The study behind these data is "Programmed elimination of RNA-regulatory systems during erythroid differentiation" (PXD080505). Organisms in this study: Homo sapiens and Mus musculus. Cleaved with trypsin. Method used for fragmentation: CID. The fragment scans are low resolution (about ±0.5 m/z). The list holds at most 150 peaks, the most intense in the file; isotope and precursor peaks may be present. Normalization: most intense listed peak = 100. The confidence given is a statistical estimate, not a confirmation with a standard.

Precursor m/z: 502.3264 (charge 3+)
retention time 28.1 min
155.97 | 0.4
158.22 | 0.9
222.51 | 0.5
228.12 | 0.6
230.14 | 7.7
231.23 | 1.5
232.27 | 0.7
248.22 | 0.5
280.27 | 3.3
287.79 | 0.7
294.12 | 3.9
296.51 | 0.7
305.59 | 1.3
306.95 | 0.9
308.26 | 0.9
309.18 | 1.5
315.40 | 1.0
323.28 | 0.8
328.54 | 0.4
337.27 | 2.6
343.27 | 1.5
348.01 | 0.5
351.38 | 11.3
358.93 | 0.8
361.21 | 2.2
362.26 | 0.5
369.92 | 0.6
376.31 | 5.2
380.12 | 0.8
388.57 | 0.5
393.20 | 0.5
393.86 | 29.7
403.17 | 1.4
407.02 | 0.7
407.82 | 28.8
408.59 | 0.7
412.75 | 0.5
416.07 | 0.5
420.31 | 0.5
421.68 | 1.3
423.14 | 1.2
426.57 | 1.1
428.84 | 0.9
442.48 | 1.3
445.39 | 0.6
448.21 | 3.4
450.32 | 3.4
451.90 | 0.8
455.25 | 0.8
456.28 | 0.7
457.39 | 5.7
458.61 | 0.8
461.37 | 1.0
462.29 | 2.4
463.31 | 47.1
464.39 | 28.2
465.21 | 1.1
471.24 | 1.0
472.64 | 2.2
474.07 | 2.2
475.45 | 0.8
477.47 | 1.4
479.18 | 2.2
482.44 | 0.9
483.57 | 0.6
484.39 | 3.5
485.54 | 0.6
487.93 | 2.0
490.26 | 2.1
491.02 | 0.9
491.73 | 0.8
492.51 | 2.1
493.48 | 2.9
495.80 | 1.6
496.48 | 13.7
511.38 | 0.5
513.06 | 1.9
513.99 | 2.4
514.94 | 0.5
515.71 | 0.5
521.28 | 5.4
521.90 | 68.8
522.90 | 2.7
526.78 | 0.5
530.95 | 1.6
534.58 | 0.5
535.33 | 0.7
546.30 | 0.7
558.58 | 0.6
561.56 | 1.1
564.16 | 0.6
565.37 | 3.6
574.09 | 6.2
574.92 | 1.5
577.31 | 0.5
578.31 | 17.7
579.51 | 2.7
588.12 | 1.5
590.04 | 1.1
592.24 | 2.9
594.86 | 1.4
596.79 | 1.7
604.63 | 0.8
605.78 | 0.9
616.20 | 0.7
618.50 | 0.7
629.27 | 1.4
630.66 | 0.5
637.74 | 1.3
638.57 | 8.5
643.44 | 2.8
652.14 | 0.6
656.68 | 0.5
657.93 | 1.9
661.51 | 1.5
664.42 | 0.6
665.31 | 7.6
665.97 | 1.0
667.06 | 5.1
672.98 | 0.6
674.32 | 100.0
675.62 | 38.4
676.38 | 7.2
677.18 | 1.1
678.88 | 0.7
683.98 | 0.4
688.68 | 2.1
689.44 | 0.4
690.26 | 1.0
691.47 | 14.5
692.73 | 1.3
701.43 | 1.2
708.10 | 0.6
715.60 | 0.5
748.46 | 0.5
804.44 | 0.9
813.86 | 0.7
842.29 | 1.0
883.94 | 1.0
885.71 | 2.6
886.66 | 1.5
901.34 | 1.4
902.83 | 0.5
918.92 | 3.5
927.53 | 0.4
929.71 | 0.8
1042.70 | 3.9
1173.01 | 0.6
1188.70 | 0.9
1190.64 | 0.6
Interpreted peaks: 521.90 = b5^2 | 463.31 = y2 | 393.86 = y5-H2O^2 | 407.82 = b3^2 | 578.31 = y3 | 691.47 = y4 | 496.48 = prec-H2O^3 | 351.38 = b2^2 | 376.31 = y1 | 1042.70 = b5 | 565.37 = b6^2 | 579.51 = y3 M+1 | 337.27 = y4-H2O^2
Proposed peptides:
1. [TMT6plex]-K[TMT6plex]NILDSK[TMT6plex], probable, 85%
Chemical formula: C59[13C]12H124N13[15N]3O18
Calculated mass: 1503.9593 Da
Precursor error: -1.3 ppm
Matched intensity: 40%
Backbone bonds with an ion: 5 of 6
Precursor neutral mass: 1503.957 Da